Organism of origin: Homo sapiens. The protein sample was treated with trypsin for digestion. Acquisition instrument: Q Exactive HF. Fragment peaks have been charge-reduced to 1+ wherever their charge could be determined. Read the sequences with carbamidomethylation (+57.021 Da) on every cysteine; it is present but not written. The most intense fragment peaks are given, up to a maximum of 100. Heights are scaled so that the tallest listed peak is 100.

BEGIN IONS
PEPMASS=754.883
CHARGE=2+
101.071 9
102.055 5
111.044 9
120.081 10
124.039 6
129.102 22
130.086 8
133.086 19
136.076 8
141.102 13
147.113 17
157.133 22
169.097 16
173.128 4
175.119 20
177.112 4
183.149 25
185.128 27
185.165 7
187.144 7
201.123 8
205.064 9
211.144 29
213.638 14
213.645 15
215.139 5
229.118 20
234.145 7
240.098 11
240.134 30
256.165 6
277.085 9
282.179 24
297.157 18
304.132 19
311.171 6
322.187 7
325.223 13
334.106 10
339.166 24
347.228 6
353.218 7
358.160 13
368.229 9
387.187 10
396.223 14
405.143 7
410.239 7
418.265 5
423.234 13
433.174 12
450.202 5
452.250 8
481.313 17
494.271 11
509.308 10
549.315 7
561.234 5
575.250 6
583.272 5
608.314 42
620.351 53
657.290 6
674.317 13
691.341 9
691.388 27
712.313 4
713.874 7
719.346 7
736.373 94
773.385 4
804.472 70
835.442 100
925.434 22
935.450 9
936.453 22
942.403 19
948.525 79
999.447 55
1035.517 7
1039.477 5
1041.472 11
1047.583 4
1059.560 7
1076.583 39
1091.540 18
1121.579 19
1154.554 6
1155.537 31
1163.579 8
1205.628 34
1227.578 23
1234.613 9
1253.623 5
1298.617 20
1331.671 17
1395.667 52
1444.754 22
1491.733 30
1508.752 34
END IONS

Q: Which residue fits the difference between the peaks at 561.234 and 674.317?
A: The gap comes to 113.083. The residue that fits is leucine or isoleucine (L/I), residue mass 113.084.

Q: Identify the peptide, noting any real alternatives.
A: VGM(ox)EQLVQNATFR
Estimated probability: 99%

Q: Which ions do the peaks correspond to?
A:
immonium Q: 101.071
immonium E: 102.055
immonium F: 120.081
a2: 129.102
y1: 175.119
b3-CH4SO: 240.134
b3: 304.132
y2: 322.187
internal-GM(ox)E: 334.106
internal-M(ox)EQ: 405.143
y3: 423.234
b4: 433.174
y4: 494.271
b5: 561.234
y5: 608.314
b6-NH3: 657.290
b6: 674.317
y6-NH3: 719.346
y6: 736.373
b7: 773.385
y7: 835.442
y8: 948.525
y9-NH3: 1059.560
y9: 1076.583
y10: 1205.628
prec: 1508.752

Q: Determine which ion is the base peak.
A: At m/z 835.442 the ion is y7, which denotes the last 7 residues (VQNATFR), charge 1+.